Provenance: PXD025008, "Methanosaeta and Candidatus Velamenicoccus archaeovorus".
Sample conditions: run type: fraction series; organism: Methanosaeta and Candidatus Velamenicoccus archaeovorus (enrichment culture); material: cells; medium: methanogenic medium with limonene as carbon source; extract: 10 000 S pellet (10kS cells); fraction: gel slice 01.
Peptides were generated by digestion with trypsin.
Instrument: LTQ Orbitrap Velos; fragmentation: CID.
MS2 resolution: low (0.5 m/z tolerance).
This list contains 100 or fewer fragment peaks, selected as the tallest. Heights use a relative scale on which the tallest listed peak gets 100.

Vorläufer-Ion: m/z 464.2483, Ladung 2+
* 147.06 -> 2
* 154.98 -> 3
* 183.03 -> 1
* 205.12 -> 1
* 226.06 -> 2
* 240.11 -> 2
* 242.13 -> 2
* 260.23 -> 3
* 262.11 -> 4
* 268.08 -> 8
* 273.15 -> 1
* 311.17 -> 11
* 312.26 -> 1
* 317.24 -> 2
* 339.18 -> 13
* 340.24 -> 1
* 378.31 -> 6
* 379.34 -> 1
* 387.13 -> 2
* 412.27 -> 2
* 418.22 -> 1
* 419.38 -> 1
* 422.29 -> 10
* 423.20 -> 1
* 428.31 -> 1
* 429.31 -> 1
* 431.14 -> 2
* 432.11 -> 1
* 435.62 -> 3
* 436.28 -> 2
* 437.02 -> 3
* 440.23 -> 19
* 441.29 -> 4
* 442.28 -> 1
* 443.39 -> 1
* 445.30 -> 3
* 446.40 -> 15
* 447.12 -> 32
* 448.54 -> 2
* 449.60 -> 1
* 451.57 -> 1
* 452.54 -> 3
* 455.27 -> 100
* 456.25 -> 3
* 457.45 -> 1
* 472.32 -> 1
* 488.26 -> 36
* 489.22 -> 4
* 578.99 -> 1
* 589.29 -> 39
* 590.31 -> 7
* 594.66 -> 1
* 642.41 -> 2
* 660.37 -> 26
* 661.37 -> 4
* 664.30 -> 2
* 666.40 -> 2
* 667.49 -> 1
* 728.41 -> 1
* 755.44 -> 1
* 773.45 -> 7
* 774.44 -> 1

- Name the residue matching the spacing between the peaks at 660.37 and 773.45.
  Observed difference: 113.08. Matching residue: leucine or isoleucine (L/I). Residue mass: 113.08.

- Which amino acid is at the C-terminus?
  Arginine, symbol R.

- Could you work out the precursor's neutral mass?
  926.482 Da, calculated as (m/z − 1.00728) × 2.

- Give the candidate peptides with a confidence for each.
  * GPLATPESR, 0.99

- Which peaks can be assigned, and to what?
  y2 = 262.11, y4 = 488.26, y5 = 589.29, y6 = 660.37, y7 = 773.45, b2 = 154.98, b3 = 268.08, b4 = 339.18, b5 = 440.23, b5-18 = 422.29, a3 = 240.11, a4 = 311.17, a5 = 412.27, precursor-18^2 = 455.27, b5-18+i = 423.20, b5+i = 441.29, y4+i = 489.22, y5+i = 590.31, y6+i = 661.37, y7+i = 774.44

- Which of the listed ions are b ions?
  b2, b3, b4 and b5.

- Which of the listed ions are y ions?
  y2, y4, y5, y6 and y7.

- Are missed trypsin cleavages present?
  Zero.

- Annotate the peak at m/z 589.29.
  The signal at m/z 589.29 corresponds to y5, namely the last 5 residues (TPESR), charge 1+.